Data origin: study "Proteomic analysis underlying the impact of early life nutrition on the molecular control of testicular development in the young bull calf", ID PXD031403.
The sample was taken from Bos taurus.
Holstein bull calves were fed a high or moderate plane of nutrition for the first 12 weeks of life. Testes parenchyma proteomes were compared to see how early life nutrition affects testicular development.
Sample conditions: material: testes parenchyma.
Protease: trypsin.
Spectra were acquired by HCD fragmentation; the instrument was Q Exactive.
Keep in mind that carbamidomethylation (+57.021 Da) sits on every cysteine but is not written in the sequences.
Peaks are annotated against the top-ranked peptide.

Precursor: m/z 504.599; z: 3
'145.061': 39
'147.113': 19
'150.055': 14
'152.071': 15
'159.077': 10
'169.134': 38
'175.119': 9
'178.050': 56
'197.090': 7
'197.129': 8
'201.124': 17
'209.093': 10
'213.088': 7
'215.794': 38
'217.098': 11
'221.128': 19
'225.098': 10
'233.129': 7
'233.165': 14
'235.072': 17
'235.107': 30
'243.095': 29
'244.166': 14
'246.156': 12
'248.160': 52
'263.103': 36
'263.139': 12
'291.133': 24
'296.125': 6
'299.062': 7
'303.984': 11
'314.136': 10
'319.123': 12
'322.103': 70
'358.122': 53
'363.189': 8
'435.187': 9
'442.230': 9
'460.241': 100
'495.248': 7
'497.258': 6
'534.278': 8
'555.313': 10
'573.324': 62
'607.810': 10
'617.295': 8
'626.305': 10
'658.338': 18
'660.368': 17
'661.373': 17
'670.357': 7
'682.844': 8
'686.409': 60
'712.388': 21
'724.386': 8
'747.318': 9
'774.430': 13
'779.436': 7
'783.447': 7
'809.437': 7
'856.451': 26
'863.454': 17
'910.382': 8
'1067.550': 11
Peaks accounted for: 147.113 y1, 244.166 y2, 1067.550 y10, 534.278 y10++, 607.810 y11++, 658.338 y12++, 197.129 b2, 497.258 y9-NH3++, 626.305 b12-NH3++, 169.134 a2
Suggested sequence: PVTFGSSEHLVNPK - 0.45